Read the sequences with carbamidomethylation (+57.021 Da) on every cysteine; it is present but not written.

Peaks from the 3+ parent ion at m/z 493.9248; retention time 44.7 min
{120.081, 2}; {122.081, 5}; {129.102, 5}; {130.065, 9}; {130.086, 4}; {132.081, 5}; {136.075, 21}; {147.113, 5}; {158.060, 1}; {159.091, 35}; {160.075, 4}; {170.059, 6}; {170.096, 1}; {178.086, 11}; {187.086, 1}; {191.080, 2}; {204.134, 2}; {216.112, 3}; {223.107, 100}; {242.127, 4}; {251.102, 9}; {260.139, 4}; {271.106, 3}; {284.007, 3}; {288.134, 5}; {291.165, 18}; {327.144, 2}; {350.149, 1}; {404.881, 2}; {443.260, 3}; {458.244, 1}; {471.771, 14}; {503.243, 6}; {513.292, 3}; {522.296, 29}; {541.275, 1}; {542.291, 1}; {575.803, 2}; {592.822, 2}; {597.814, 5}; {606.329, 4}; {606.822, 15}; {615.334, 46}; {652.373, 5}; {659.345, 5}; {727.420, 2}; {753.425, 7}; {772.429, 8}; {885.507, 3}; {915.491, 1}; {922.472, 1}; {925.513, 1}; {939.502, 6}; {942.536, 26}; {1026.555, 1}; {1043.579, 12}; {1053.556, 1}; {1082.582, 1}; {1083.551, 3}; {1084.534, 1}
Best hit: SYWTGLLRPDSGK
Confidence in the match: confident, 99%
Error: +0.5 ppm
Intensity explained: 78%
Cleavages seen: 10 of 12
From protein: C-type lectin domain family 1 member A (CLEC1A, Q8NC01)
Location: 195-207
Precursor neutral mass: 1478.753 Da
Stretches of unproven order: S1-Y2, P9-D10
Assigned peaks: 223.107 = a2 | 615.334 = y11^2 | 159.091 = imm(W) | 522.296 = y10^2 | 942.536 = y9 | 136.075 = imm(Y) | 291.165 = y3 | 606.822 = y11-NH3^2 | 471.771 = y9^2 | 1043.579 = y10 | 251.102 = b2 | 772.429 = y7 | 503.243 = y5 | 129.102 = y1-H2O | 288.134 = WT internal | 659.345 = y6 | 147.113 = y1 | 260.139 = WT-CO internal | 606.329 = y11-H2O^2 | 130.086 = y1-NH3 | 513.292 = y10-H2O^2 | 885.507 = y8 | 443.260 = y8^2 | 204.134 = y2 | 925.513 = y9-NH3 | 1026.555 = y10-NH3 | 350.149 = YW internal

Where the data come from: The sample under study is from Homo sapiens. Fragmentation type: HCD.